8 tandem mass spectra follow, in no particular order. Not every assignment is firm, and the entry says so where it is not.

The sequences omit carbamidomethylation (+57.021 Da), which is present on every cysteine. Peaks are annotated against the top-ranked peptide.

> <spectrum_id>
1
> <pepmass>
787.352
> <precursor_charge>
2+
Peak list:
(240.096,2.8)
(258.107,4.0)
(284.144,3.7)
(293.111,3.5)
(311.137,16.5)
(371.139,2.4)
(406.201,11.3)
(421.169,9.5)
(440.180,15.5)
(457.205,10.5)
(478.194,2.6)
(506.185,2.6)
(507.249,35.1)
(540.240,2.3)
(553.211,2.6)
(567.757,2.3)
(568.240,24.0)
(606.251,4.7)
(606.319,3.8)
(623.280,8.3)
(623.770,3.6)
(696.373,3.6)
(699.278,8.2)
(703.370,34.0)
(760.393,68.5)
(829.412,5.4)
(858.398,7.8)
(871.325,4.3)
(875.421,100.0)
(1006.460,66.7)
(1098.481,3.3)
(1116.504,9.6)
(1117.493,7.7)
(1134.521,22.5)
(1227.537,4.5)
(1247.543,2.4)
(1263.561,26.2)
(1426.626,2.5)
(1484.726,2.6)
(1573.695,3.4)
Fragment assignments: y4 at 406.201, y5 at 507.249, y6 at 606.319, y7 at 703.370, y8 at 760.393, y9 at 875.421, y10 at 1006.460, y11 at 1134.521, y11^2 at 567.757, y12 at 1263.561, y13 at 1426.626, b2 at 311.137, b3 at 440.180, b4 at 568.240, b5 at 699.278, b7 at 871.325, y9-NH3 at 858.398, y11-H2O at 1116.504, y11-NH3 at 1117.493, y12-H2O^2 at 623.280, y12-NH3^2 at 623.770, a4 at 540.240, precursor at 1573.695, EQ-H2O internal at 240.096, EQ internal at 258.107, YE internal at 293.111, YEQ internal at 421.169
Proposed peptide: FYEQMN(deam)GPVTSGSR
Probability correct: 0.99
Modifications: deamidation on N6
Theoretical neutral mass: 1572.6879 Da
Matched intensity: 91%
Residues whose order the peaks leave open: S11-R14

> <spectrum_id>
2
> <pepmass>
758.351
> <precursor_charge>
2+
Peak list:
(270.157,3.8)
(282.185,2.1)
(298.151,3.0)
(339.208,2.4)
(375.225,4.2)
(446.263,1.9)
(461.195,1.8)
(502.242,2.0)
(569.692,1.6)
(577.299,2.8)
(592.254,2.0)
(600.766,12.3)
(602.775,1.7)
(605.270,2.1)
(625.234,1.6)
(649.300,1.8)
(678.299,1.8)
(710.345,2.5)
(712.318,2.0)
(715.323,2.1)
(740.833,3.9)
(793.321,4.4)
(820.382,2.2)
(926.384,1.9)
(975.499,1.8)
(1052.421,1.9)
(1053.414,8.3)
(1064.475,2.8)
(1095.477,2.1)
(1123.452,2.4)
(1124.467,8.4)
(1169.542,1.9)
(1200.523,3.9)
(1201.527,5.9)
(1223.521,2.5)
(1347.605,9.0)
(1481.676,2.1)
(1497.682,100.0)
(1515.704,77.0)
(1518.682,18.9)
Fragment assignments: y3 at 375.225, y4 at 446.263, y5 at 577.299, y7 at 820.382, y10 at 1200.523, y10^2 at 600.766, y10-NH3^2 at 592.254, b2-H2O at 298.151, b5-H2O at 678.299, b6-H2O at 793.321, b7-H2O^2 at 461.195, b8-H2O at 1052.421, b8-NH3 at 1053.414, b9-H2O at 1123.452, b10-NH3 at 1223.521
Proposed peptide: W(ox)LHNEDQMAVEK
Probability correct: 0.40
Could also be: something else (0.60)

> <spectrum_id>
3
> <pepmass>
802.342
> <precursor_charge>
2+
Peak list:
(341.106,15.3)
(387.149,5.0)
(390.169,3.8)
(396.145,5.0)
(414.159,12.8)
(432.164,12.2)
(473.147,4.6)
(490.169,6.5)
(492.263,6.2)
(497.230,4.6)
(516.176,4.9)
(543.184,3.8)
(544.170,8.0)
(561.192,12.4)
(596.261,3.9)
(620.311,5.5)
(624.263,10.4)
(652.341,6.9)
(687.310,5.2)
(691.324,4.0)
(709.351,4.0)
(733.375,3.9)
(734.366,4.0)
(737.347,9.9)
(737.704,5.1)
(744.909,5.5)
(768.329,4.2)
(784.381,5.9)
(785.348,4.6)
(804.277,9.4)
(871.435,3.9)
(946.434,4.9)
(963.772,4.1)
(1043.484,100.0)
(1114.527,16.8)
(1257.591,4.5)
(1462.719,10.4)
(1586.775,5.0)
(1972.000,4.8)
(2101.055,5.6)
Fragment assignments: y5 at 620.311, y7 at 946.434, y8 at 1043.484, y9 at 1114.527, b4 at 490.169, b5 at 561.192, b3-H2O at 341.106, b5-H2O at 543.184, b5-NH3 at 544.170, b7-NH3 at 804.277, PYYEA internal at 624.263, PYYEAL internal at 737.347
Proposed peptide: ENN(deam)MAPYYEALCK
Probability correct: 0.45
Could also be: EN(deam)NMAPYYEALCK (0.40); something else (0.15)

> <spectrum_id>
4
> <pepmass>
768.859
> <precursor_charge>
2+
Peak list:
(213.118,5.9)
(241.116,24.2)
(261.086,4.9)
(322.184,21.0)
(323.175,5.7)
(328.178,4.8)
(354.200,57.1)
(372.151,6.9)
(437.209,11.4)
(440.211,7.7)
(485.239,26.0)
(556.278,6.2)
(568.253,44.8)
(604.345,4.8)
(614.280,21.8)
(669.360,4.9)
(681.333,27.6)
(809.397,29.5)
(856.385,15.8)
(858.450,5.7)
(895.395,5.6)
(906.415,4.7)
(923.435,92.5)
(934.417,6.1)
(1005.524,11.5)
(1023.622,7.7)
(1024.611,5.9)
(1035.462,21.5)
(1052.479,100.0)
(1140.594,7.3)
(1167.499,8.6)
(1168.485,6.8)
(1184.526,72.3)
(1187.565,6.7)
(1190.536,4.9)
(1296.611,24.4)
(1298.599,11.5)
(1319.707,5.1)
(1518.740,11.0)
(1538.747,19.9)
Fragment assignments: y2 at 322.184, y3 at 437.209, y4 at 568.253, y5 at 681.333, y6 at 809.397, y7 at 923.435, y8 at 1052.479, y10 at 1296.611, b2 at 241.116, b3 at 354.200, b4 at 485.239, b5 at 614.280, b7 at 856.385, y7-NH3 at 906.415, y8-NH3 at 1035.462, a2 at 213.118, ME internal at 261.086, ENQ internal at 372.151
Proposed peptide: (+26)-VDIMENQIMDFR
Probability correct: 0.90
Modifications: an acetaldehyde adduct on the N-terminus
Theoretical neutral mass: 1535.7112 Da
Matched intensity: 70%
Residues whose order the peaks leave open: V1-D2, F11-R12

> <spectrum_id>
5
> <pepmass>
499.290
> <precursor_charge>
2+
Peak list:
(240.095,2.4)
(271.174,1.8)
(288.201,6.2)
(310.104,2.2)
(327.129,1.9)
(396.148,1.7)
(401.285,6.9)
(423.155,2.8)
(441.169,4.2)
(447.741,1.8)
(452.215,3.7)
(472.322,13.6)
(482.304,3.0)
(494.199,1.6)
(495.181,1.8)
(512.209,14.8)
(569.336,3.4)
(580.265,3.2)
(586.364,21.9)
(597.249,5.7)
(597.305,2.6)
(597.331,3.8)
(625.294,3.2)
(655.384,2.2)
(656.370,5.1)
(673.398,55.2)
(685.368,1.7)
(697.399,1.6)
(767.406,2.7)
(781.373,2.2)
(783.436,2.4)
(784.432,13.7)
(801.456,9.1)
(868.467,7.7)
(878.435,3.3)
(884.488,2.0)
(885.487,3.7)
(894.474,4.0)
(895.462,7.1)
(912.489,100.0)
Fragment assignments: y2 at 288.201, y3 at 401.285, y4 at 472.322, y5 at 586.364, y6 at 673.398, y7 at 801.456, y8 at 884.488, y2-NH3 at 271.174, y5-NH3 at 569.336, y6-H2O at 655.384, y6-NH3 at 656.370, y7-H2O at 783.436, y7-NH3 at 784.432, b6-NH3 at 580.265
Proposed peptide: IT(-h2o)QSNAILR
Probability correct: 0.90
Modifications: dehydration on T2
Theoretical neutral mass: 996.5716 Da
Matched intensity: 43%
Residues whose order the peaks leave open: L8-R9

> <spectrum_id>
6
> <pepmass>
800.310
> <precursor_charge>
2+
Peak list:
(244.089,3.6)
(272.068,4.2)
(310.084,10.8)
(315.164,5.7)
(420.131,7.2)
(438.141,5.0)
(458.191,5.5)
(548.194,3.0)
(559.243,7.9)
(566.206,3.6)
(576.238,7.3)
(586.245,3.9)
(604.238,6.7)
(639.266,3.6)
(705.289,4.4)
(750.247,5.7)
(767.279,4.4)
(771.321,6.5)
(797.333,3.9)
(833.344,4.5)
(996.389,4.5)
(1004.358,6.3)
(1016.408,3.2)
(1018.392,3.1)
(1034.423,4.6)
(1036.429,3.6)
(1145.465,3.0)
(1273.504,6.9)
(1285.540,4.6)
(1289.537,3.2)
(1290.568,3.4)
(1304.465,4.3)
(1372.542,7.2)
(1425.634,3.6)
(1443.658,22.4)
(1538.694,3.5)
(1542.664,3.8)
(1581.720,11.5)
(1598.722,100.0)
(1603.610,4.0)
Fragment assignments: y2 at 310.084, y3 at 438.141, y4 at 566.206, y6 at 767.279, y8 at 996.389, b3 at 244.089, b6 at 604.238, b7 at 705.289, b8 at 833.344, b10 at 1034.423, y4-H2O at 548.194, y6-NH3 at 750.247, b10-H2O at 1016.408, b11-NH3 at 1145.465, b12-NH3 at 1273.504
Proposed peptide: GEGVCTTQNSQQCM
Probability correct: 0.99
Modifications: only the fixed ones
Theoretical neutral mass: 1598.6123 Da
Matched intensity: 24%
Peptide ends: one end was not made by the enzyme
Residues whose order the peaks leave open: G1-G3, V4-T6, N9-S10, C13-M14

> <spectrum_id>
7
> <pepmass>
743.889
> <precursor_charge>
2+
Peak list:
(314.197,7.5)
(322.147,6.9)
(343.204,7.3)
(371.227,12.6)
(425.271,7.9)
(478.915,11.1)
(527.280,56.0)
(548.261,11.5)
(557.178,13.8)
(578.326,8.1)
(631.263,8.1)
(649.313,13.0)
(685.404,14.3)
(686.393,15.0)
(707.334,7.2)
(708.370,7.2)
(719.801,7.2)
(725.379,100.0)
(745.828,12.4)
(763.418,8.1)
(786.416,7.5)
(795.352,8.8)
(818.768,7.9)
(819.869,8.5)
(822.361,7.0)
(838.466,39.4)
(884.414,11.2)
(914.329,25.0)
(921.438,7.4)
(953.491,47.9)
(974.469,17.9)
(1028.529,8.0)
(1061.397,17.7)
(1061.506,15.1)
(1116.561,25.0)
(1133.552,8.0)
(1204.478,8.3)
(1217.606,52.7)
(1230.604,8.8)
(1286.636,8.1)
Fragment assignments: y5 at 527.280, y7 at 725.379, y8 at 838.466, y9 at 953.491, y10 at 1116.561, y11 at 1217.606, b4 at 371.227, b6 at 649.313
Proposed peptide: GVITYDLPTPPGEK
Probability correct: 0.90
Modifications: none
Theoretical neutral mass: 1485.7715 Da
Matched intensity: 51%
Peptide ends: one end was not made by the enzyme
Residues whose order the peaks leave open: G1-I3, P8-T9, P10-K14

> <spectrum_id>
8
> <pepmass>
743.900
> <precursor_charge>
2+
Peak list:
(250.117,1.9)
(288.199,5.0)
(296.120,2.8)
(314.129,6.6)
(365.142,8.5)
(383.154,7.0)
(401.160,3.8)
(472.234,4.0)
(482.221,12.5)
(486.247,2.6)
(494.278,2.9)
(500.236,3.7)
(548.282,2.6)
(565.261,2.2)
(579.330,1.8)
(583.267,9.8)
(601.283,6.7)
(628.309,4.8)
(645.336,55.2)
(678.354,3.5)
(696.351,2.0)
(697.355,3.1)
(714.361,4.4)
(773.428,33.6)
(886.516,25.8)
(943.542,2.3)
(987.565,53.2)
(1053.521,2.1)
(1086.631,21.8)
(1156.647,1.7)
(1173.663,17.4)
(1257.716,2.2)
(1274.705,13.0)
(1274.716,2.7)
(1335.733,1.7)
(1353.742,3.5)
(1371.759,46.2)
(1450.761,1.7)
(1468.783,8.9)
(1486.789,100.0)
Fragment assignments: y2 at 288.199, y4 at 548.282, y5 at 645.336, y6 at 773.428, y7 at 886.516, y8 at 987.565, y8^2 at 494.278, y9 at 1086.631, y10 at 1173.663, y11 at 1274.716, y12 at 1371.759, b3 at 314.129, b4 at 401.160, b5 at 500.236, b6 at 601.283, b7 at 714.361, y5-NH3 at 628.309, y10-NH3 at 1156.647, y12-H2O at 1353.742, b3-H2O at 296.120, b4-H2O at 383.154, b5-H2O at 482.221, b6-H2O at 583.267, b7-H2O at 696.351, b10-NH3 at 1053.521, a5 at 472.234, precursor at 1486.789
Proposed peptide: DPTSVTLKPMEIR
Probability correct: 0.99
Modifications: none
Theoretical neutral mass: 1485.7861 Da
Matched intensity: 89%
Peptide ends: one end was not made by the enzyme
Residues whose order the peaks leave open: M10-E11, I12-R13

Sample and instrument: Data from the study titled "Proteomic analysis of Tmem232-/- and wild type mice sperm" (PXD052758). The specimen is from Mus musculus. enzyme=trypsin. Instrument: timsTOF Pro. Multiply charged fragments may be listed at their singly charged m/z, since the data were charge-deconvoluted.